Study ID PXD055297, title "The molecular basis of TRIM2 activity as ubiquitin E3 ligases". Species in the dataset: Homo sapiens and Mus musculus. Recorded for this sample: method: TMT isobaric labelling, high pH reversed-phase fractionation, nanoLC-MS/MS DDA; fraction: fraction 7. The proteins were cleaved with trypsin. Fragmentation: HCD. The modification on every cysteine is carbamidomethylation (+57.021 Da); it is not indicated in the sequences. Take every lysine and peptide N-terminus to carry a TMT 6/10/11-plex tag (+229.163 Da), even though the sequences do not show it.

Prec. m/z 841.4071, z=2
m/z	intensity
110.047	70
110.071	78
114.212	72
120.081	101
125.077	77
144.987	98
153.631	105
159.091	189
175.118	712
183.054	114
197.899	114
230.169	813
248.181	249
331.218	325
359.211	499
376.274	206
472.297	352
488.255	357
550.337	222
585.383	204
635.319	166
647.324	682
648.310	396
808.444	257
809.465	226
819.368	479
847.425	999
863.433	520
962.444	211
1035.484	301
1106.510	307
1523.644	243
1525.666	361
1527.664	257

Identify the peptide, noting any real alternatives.
EQ[Deamidated]FLDGDAWTNR
Est. probability: 99%

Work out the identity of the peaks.
175.12: y1 | 647.32: y5 | 819.37: y7 | 359.21: b1 | 488.26: b2 | 635.32: b3 | 863.43: b5 | 1035.48: b7 | 1106.51: b8 | 331.22: a1 | 120.08: F immonium | 159.09: W immonium | 230.17: whole tag

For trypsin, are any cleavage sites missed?
None present.